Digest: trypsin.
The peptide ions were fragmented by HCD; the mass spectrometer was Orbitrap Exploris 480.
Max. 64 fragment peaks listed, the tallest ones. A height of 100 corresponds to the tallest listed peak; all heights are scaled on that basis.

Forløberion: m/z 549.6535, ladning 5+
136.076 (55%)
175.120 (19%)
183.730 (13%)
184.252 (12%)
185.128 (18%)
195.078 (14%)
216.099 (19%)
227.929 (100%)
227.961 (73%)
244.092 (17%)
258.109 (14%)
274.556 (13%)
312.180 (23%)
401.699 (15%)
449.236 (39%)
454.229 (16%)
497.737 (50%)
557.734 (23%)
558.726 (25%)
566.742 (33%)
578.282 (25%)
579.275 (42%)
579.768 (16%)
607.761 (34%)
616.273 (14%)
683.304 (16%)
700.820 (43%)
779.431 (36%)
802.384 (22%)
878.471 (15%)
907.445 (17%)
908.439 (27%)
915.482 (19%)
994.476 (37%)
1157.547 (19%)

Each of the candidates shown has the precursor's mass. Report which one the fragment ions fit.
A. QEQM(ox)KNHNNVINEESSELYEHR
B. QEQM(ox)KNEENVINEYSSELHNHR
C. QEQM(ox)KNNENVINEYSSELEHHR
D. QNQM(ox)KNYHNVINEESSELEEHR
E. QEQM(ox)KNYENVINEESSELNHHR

Choice C, QEQM(ox)KNNENVINEYSSELEHHR. The counts of b and y ions that match are 3 for A, 3 for B, 14 for C, 2 for D and 4 for E.

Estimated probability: 99%
Annotated peaks:
| m/z | ion |
|---|---|
| 136.076 | immonium Y |
| 175.120 | y1 |
| 216.099 | int(NE-CO) |
| 244.092 | int(NE) |
| 258.109 | b2 |
| 312.180 | y2 |
| 401.699 | y6-H2O++ |
| 449.236 | y3 |
| 454.229 | y7++ |
| 497.737 | y8++ |
| 557.734 | b9-H2O++ |
| 566.742 | b9++ |
| 578.282 | y4 |
| 579.275 | y9++ |
| 607.761 | b10-NH3++ |
| 616.273 | b10++ |
| 700.820 | y11++ |
| 907.445 | y7 |
| 994.476 | y8 |
| 1157.547 | y9 |